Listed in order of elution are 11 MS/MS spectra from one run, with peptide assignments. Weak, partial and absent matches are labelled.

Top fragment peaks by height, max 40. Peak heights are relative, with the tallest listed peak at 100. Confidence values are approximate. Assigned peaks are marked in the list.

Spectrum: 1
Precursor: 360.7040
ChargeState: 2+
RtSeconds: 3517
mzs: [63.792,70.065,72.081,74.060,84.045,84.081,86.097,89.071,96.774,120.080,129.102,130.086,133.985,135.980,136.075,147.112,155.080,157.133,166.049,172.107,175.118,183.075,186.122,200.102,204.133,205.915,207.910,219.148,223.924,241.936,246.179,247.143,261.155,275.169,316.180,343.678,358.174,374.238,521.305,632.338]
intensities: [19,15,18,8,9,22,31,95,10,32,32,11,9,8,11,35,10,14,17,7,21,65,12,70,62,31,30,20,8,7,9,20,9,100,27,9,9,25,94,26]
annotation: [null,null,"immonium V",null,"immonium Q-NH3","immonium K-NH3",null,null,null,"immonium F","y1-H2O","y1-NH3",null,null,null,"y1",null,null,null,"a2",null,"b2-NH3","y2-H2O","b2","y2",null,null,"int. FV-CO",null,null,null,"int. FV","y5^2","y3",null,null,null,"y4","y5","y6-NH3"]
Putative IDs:
1. AQFVAGK (confidence 99%)

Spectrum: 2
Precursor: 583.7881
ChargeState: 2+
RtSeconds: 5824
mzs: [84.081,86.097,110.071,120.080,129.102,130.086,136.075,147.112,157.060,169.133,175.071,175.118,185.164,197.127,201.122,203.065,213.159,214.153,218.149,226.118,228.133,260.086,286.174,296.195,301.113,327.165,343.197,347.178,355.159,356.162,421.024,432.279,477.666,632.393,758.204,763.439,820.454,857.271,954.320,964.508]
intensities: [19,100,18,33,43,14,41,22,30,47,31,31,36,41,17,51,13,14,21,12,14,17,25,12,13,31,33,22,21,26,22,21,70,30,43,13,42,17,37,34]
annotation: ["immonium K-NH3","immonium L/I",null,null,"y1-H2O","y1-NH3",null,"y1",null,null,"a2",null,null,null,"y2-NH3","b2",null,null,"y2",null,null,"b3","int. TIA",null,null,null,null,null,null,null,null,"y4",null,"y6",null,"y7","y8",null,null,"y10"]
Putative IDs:
1. SDGSGMTVTIAK (confidence 99%)

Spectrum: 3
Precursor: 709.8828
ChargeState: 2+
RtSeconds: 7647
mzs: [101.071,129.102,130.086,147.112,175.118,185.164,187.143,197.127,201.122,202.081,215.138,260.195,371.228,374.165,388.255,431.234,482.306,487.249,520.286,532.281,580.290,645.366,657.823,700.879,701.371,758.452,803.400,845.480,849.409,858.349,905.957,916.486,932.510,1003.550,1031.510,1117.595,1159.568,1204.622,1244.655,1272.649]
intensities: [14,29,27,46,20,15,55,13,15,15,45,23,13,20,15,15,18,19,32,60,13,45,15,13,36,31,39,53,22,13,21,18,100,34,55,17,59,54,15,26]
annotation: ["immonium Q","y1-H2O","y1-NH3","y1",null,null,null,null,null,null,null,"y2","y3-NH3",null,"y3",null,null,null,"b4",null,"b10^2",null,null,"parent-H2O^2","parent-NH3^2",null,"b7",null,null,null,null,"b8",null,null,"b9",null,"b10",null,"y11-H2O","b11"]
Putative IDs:
1. RYLSPGELDQIK (confidence 99%)

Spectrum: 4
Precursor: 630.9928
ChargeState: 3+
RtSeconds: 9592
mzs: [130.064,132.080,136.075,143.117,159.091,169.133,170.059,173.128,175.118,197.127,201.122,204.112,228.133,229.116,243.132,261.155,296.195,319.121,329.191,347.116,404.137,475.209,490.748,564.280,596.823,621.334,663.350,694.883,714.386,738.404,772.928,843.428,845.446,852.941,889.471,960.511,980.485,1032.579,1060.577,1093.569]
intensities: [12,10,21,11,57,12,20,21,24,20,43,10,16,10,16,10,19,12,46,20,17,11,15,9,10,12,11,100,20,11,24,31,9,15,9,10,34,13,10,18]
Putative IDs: unknown

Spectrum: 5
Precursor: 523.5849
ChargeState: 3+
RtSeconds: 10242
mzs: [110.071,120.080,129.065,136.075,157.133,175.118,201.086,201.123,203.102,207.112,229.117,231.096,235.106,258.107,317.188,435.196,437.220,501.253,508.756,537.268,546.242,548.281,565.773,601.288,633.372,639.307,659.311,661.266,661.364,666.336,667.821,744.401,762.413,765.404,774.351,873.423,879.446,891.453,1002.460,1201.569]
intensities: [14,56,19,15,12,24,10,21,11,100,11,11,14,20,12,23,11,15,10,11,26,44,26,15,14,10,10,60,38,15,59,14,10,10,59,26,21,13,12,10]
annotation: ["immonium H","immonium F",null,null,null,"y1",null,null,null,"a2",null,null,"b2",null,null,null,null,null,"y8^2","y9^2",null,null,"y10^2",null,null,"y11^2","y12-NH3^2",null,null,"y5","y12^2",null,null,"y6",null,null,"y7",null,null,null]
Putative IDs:
1. SFGFGGHNVC(cam)LAFR (confidence 99%)

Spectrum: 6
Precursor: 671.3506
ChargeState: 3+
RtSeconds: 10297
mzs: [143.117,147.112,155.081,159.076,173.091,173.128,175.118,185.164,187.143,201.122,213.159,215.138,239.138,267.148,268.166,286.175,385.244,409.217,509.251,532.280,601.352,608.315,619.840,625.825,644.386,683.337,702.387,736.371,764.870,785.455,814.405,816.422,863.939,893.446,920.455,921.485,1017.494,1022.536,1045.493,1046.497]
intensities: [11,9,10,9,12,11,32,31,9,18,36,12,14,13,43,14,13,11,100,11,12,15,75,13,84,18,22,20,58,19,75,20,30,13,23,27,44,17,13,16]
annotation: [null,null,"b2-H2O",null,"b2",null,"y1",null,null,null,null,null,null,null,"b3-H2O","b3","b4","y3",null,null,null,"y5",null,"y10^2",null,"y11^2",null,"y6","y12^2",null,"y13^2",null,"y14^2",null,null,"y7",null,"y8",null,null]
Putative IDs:
1. ATLVVYDDLTK(cam)QAQAYR (confidence 90%)

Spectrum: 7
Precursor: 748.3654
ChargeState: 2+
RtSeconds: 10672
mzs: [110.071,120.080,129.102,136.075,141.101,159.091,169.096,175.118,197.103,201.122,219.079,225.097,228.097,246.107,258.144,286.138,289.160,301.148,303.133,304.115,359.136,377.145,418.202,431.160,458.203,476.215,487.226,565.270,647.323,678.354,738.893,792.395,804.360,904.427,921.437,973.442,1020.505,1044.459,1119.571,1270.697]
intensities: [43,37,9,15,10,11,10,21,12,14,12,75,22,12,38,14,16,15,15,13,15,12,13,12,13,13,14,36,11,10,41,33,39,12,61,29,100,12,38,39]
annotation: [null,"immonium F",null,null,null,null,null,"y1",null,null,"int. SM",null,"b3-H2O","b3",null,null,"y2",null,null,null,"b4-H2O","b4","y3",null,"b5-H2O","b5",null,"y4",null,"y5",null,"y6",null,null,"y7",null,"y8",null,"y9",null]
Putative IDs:
1. GTSMVVENIFENR (confidence 99%)

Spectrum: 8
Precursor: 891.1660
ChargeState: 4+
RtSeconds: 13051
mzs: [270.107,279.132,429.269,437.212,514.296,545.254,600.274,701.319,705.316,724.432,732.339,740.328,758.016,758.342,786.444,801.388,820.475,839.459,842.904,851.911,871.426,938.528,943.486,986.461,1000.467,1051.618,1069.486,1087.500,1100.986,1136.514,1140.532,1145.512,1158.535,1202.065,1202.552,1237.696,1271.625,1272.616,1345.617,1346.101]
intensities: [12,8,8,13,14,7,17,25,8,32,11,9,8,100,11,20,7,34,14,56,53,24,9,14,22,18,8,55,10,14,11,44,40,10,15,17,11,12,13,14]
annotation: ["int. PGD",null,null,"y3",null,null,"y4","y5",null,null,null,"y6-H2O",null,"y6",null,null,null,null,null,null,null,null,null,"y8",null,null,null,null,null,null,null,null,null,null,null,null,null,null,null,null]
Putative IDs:
1. MKDAAIAIANDRN(deam)GITPGDC(cam)SALMSEVGTYFDR isolated at M+1 (confidence 45%)
2. MKDAAIAIAN(deam)DRNGITPGDC(cam)SALMSEVGTYFDR isolated at M+1 (confidence 10%)

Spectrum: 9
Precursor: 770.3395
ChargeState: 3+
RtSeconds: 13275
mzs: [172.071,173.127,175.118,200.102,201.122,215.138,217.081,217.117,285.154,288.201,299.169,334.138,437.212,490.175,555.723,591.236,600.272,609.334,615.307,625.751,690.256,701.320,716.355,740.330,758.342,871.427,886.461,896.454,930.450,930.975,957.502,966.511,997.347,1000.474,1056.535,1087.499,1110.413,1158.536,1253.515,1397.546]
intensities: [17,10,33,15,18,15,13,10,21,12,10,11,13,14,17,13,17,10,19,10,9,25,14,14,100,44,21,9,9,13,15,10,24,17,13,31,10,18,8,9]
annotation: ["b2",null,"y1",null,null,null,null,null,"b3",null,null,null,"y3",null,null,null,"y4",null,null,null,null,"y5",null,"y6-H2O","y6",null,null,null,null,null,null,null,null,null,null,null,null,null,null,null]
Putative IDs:
1. NGITPGDC(cam)SALM(ox)SEVGTYFDR isolated at M+3 (confidence 85%)
2. NGITP(ox)GDC(cam)SALMSEVGTYFDR isolated at M+3 (confidence 5%)
The fragments leave the site open.

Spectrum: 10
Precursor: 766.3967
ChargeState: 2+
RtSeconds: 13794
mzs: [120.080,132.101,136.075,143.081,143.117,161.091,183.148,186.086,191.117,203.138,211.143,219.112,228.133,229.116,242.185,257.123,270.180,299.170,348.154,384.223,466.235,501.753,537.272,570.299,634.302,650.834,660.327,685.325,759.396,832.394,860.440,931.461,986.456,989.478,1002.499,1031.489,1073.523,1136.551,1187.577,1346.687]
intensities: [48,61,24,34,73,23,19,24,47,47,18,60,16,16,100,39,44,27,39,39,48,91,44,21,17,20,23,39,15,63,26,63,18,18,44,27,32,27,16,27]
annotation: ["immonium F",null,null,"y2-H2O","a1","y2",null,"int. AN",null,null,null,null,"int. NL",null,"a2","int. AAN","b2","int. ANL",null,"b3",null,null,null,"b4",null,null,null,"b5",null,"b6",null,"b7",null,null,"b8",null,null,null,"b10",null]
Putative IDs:
1. (cam)-LVNWDFVAANLAAA (confidence 70%)

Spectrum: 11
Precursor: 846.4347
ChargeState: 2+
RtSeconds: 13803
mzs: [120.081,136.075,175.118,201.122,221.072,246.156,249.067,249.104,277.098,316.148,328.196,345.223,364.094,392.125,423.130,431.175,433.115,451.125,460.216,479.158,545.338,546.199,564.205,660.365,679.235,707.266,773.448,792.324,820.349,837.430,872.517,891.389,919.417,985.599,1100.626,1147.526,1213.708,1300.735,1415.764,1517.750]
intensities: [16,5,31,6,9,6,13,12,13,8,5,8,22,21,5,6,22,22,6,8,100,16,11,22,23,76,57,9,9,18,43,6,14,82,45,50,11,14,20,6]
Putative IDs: no confident match

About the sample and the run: Enzymatic digestion was performed using trypsin. Measured on Q Exactive (HCD).